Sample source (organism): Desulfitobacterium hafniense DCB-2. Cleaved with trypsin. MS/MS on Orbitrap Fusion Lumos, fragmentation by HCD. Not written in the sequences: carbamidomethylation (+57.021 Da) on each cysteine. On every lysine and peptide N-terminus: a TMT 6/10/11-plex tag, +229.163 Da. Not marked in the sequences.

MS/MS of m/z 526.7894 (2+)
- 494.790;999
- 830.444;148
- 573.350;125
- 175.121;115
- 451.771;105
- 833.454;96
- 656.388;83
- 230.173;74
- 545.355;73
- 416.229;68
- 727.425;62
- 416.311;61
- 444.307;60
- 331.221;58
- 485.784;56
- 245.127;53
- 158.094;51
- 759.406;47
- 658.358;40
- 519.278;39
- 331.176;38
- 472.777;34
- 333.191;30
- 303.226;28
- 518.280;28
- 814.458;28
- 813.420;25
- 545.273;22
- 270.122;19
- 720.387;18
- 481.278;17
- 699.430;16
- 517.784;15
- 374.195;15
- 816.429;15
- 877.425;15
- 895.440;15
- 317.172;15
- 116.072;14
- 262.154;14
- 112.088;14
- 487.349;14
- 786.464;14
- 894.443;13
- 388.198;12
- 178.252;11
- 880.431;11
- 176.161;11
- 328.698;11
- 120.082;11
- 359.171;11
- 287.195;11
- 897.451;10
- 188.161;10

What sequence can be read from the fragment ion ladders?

The precursor, m/z 526.7894 with charge state 2+, has neutral mass 1051.564 Da.

From a start of water plus a proton (19.018), the y ions read from the C-terminal end:
y1 175.121: +156.103 = R
y2 262.154: +87.033 = S
y3 333.191: +71.037 = A
Step from the last y ion to MH+: 719.38 = a gap, left open

Starting from a proton (1.007), the b series reads from the N-terminus:
b1 331.221: +330.214 = T with the terminal +229.16
b2 444.307: +113.086 = L/I
b3 573.350: +129.043 = E
b4 720.387: +147.037 = M(+15.99)
Gap between the last b ion and the whole peptide (MH+, less water): 314.17 = a gap, left open

The matching peptide is TIEM[Oxidation]ASR; 1051.553 Da is its calculated mass. Telling L from I takes more than these masses.

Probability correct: 0.99
Ions assigned: 112.088 is immonium R-NH3, 158.094 is y1-NH3, 175.121 is y1, 230.173 is intact tag, 245.127 is y2-NH3, 262.154 is y2, 303.226 is a1, 331.221 is b1, 333.191 is y3, 416.229 is y4-CH4SO, 416.311 is a2, 444.307 is b2, 494.790 is precursor-CH4SO²⁺, 517.784 is precursor-H2O²⁺, 518.280 is precursor-NH3²⁺, 545.273 is y5-CH4SO, 545.355 is a3, 573.350 is b3, 656.388 is b4-CH4SO, 658.358 is y6-CH4SO, 720.387 is b4, 727.425 is b5-CH4SO, 814.458 is b6-CH4SO